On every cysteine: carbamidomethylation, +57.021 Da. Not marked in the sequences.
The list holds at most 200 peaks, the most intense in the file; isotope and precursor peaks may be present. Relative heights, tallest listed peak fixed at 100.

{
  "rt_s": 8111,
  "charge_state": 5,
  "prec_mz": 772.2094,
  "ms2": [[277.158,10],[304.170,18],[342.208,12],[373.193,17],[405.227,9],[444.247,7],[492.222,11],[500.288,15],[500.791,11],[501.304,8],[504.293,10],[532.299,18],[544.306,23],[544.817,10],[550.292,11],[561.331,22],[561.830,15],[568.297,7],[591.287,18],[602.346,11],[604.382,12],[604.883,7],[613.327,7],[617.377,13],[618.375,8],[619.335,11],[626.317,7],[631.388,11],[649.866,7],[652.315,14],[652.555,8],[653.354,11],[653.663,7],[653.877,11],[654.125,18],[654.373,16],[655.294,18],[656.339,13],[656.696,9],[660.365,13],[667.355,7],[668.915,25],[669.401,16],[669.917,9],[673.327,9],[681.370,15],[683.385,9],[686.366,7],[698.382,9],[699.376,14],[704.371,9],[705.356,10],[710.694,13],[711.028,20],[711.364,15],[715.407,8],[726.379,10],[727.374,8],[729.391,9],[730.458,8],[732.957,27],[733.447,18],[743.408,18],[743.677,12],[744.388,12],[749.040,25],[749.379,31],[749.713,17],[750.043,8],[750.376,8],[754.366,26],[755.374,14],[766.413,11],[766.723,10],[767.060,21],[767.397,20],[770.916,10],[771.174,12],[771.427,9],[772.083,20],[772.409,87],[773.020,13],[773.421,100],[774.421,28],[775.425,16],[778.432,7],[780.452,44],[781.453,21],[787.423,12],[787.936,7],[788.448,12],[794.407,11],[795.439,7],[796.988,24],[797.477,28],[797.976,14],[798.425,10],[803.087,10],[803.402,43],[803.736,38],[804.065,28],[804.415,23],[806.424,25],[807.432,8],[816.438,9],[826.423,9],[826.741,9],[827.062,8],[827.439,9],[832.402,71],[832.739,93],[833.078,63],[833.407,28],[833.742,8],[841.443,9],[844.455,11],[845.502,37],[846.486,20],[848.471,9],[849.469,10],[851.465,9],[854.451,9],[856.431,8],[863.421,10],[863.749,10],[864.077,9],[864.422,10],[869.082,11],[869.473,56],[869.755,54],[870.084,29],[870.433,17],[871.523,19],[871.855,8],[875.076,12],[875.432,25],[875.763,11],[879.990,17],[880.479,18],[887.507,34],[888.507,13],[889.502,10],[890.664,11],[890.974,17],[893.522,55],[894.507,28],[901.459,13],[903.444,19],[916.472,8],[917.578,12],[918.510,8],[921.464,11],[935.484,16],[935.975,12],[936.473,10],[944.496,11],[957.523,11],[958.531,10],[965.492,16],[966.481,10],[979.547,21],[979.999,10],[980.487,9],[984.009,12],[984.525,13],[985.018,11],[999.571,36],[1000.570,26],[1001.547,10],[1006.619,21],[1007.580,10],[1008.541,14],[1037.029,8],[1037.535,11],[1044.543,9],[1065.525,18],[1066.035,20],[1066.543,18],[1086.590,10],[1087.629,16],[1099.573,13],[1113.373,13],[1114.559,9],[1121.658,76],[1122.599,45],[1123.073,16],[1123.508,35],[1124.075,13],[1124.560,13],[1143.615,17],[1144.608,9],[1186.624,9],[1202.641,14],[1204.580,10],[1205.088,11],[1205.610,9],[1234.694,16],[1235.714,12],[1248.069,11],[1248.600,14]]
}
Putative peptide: IYPHGLVLLDLQSYDGDAQGKEEIDSILNKVEER
Reliability: 90%
Modifications: none; Calculated mass: 3855.9531 Da; Precursor mass error: +14.9 ppm; Matched intensity: 35%; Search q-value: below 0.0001; Source protein: Spermine synthase (SMS, P52788); Residues: 63-96; Organism: Homo sapiens; Precursor neutral mass: 3856.011 Da; Residues the ladder does not order: I1-Y2, P3-G5, A18-G20, E22-I24, S26-I27, L28-N29, K30-R34
Annotated peaks:
m/z 277.158: b2
m/z 405.227: int(PHGL)
m/z 444.247: y7(2+)
m/z 504.293: int(PHGLV)
m/z 544.306: y9(2+)
m/z 561.331: b10(2+)
m/z 561.830: b10(2+) M+1
m/z 568.297: b5
m/z 617.377: int(PHGLVL)
m/z 618.375: int(PHGLVL) M+1
m/z 649.866: y11-NH3(2+)
m/z 653.354: y17(3+)
m/z 660.365: y5
m/z 681.370: b6
m/z 710.694: y19(3+)
m/z 711.028: y19(3+) M+1
m/z 711.364: y19(3+) M+2
m/z 749.040: y20(3+)
m/z 749.379: y20(3+) M+1
m/z 749.713: y20(3+) M+2
m/z 750.043: y20(3+) M+3
m/z 780.452: b7
m/z 781.453: b7 M+1
m/z 787.423: y13(2+)
m/z 798.425: b14-NH3(2+)
m/z 803.402: y21(3+)
m/z 803.736: y21(3+) M+1
m/z 804.065: y21(3+) M+2
m/z 832.402: y22(3+)
m/z 832.739: y22(3+) M+1
m/z 833.078: y22(3+) M+2
m/z 833.407: y22(3+) M+3
m/z 851.465: y14(2+)
m/z 869.473: y7-H2O
m/z 875.076: y23(3+)
m/z 887.507: y7
m/z 888.507: y7 M+1
m/z 889.502: y7 M+2
m/z 893.522: b8
m/z 935.484: y16-NH3(2+)
m/z 1006.619: b9
m/z 1037.029: y18(2+)
m/z 1037.535: y18(2+) M+1
m/z 1065.525: y19(2+)
m/z 1066.035: y19(2+) M+1
m/z 1066.543: y19(2+) M+2
m/z 1087.629: y9
m/z 1114.559: y20-NH3(2+)
m/z 1121.658: b10
m/z 1123.073: y20(2+)
m/z 1202.641: y10
m/z 1204.580: y21(2+)
m/z 1205.088: y21(2+) M+1

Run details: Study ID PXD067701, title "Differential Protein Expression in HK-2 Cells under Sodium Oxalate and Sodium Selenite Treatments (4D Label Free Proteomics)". Sample origin: Homo sapiens. Conditions of this sample: strain: HK-2; material: cells. The protease here was trypsin. MS/MS on Q Exactive, fragmentation by HCD.